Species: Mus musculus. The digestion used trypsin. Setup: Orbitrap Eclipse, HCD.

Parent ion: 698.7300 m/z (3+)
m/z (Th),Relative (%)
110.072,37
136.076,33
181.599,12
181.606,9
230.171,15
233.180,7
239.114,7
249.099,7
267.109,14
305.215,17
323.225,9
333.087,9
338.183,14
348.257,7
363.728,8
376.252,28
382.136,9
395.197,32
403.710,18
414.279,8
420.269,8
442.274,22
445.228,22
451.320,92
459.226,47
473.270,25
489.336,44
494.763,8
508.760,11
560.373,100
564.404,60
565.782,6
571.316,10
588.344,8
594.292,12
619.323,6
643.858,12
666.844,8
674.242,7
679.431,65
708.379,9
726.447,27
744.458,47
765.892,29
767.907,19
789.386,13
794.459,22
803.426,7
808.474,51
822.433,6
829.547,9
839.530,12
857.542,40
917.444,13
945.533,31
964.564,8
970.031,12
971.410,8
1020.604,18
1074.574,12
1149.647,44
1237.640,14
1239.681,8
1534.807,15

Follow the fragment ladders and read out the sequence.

Precursor m/z = 698.7300, charge = 3+, neutral mass = 2093.168 Da.

y series, C-terminal end first, starting from the mass of water plus a proton (19.018):
y1 451.320: +432.302 = K(+304.21)
y2 564.404: +113.084 = L/I
y3 679.431: +115.027 = D
y4 808.474: +129.043 = E
y5 945.533: +137.059 = H
y6 1074.574: +129.041 = E
y7 1237.640: +163.066 = Y
y ion 1534.807: +297.167 = a gap that this step does not resolve
Final y -> MH+: 559.37 = a gap, perhaps R + V, after taking off the terminal +304.21

b ions: N-terminus first, starting mass one proton (1.007):
b1 376.252: +375.245 = A with the terminal +304.21
b2 489.336: +113.084 = L/I
b3 560.373: +71.037 = A
b5 744.458: +184.085 = a gap, perhaps P + S
b6 857.542: +113.084 = L/I
b7 1020.604: +163.062 = Y
b8 1149.647: +129.043 = E

Combined: (tmtpro)-ALA{184.085}LYEHEDLK(tmtpro). These steps give only the mass of each gap. Leu and Ile weigh the same, so both are written L.

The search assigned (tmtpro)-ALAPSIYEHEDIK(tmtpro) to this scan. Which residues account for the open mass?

184.085: PS, 184.085 by calculation
Its calculated mass is 2093.165 Da, and the precursor gives 2093.168.

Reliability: 0.99
Peaks accounted for: 560.373 b3; 451.320 y1; 679.431 y3; 564.404 y2; 808.474 y4; 744.458 b5; 489.336 b2; 1149.647 b8; 857.542 b6; 110.072 immonium H; 136.076 immonium Y; 945.533 y5; 765.892 b11(2+); 376.252 b1; 726.447 b5-H2O; 473.270 y5(2+); 767.907 y10(2+); 1020.604 b7; 305.215 tag ion; 1534.807 y10; 267.109 int(EH); 1237.640 y7; 1074.574 y6; 839.530 b6-H2O; 643.858 b9(2+); 829.547 a6; 382.136 int(HED); 708.379 b10(2+); 249.099 int(EH-H2O); 803.426 y11(2+); 348.257 a1; 239.114 int(EH-CO); 619.323 y7(2+); 822.433 b12(2+)